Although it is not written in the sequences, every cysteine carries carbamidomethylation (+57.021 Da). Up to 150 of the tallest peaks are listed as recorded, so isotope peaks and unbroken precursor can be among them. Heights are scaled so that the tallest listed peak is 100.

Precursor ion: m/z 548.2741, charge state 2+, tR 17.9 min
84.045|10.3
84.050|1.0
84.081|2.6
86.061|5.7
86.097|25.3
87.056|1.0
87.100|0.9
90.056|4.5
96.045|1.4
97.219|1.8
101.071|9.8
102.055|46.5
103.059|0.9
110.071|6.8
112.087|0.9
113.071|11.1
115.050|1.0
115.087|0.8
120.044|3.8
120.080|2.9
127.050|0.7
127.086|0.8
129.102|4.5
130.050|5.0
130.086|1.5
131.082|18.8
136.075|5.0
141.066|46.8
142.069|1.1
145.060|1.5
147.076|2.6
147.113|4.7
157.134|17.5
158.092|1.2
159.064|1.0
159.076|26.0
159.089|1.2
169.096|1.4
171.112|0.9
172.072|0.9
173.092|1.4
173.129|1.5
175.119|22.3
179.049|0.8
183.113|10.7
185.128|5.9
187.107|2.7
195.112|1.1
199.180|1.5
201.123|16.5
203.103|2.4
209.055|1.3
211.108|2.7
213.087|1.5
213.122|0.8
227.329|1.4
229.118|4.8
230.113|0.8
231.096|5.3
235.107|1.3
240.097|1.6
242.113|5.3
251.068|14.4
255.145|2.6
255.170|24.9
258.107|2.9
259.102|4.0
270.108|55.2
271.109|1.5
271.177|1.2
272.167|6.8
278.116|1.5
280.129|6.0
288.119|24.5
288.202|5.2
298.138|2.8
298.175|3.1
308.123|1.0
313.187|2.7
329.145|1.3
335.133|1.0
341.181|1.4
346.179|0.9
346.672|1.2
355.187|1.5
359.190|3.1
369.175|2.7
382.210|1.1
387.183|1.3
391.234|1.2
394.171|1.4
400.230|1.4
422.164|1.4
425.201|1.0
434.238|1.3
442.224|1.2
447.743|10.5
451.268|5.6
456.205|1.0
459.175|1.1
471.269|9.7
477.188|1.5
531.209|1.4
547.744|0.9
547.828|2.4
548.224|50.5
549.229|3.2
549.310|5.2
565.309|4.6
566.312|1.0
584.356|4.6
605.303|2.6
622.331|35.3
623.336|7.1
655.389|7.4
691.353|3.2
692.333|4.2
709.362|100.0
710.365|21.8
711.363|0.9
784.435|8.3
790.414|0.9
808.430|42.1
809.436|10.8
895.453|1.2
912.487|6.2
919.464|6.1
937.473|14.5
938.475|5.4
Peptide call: GTEVSGNYLR
Confidence in the match: 99%
PTMs: none; Elemental formula: C46H74N14O17; Calculated monoisotopic mass: 1094.5356 Da; Precursor error: -1.8 ppm; Backbone bonds with an ion: 8 of 9; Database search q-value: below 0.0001; From protein: Outer membrane beta-barrel domain-containing protein (MXAN_2540, Q1D9B4); Residues: 230-239; Measured neutral mass: 1094.534 Da; Order taken from the database: G1-T2
Fragment annotation:
| m/z | ion |
|---|---|
| 175.119 | y1 |
| 288.202 | y2 |
| 451.268 | y3 |
| 565.309 | y4 |
| 622.331 | y5 |
| 709.362 | y6 |
| 355.187 | y6^2 |
| 808.430 | y7 |
| 937.473 | y8 |
| 159.076 | b2 |
| 288.119 | b3 |
| 387.183 | b4 |
| 158.092 | y1-17 |
| 271.177 | y2-17 |
| 434.238 | y3-17 |
| 605.303 | y5-17 |
| 691.353 | y6-18 |
| 692.333 | y6-17 |
| 346.179 | y6-18^2 |
| 346.672 | y6-17^2 |
| 790.414 | y7-18 |
| 919.464 | y8-18 |
| 141.066 | b2-18 |
| 270.108 | b3-18 |
| 369.175 | b4-18 |
| 456.205 | b5-18 |
| 131.082 | a2 |
| 359.190 | a4 |
| 127.050 | SG-18 internal |
| 145.060 | SG internal |
| 169.096 | VS-18 internal |
| 172.072 | GN internal |
| 187.107 | VS internal |
| 201.123 | EV-28 internal |
| 203.103 | TE-28 internal |
| 211.108 | EV-18 internal |
| 213.087 | TE-18 internal |
| 229.118 | EV internal |
| 231.096 | TE internal |
| 259.102 | SGN internal |
| 278.116 | NY internal |
| 335.133 | GNY internal |
| 422.164 | SGNY internal |
| 84.045 | imm E-18 |
| 86.097 | imm L/I |
| 87.056 | imm N |
| 102.055 | imm E |
| 112.087 | imm R-17 |
| 136.075 | imm Y |
| 87.100 | imm L/I+i |
| 103.059 | imm E+i |
| 142.069 | b2-18+i |
| 271.109 | b3-18+i |
| 566.312 | y4+i |
| 623.336 | y5+i |
| 710.365 | y6+i |
| 711.363 | y6+2i |
| 809.436 | y7+i |
| 938.475 | y8+i |

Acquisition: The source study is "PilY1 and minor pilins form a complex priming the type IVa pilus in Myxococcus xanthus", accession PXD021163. The specimen is from Myxococcus xanthus DK 1622. Proteolysis: trypsin. Note that the instrument was Q Exactive.